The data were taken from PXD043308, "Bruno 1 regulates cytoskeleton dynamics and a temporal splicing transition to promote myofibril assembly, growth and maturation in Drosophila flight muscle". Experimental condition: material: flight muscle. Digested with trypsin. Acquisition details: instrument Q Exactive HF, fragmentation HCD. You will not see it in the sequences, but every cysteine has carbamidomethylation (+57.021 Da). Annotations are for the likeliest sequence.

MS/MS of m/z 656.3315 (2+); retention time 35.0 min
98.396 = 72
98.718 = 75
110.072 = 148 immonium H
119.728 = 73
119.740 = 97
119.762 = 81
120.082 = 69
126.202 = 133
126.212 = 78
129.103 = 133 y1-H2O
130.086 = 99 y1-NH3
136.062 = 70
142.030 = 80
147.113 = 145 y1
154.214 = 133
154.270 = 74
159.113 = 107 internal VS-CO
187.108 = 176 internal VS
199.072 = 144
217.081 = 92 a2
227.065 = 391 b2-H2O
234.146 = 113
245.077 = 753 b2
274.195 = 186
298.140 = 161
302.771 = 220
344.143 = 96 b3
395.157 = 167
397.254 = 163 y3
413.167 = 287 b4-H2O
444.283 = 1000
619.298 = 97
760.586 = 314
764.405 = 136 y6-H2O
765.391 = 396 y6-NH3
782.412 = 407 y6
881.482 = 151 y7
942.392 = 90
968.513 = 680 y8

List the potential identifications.
EDVSVQQEHLK, 99%

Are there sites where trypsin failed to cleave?
No, none.

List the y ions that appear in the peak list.
y1, y3, y6, y7 and y8.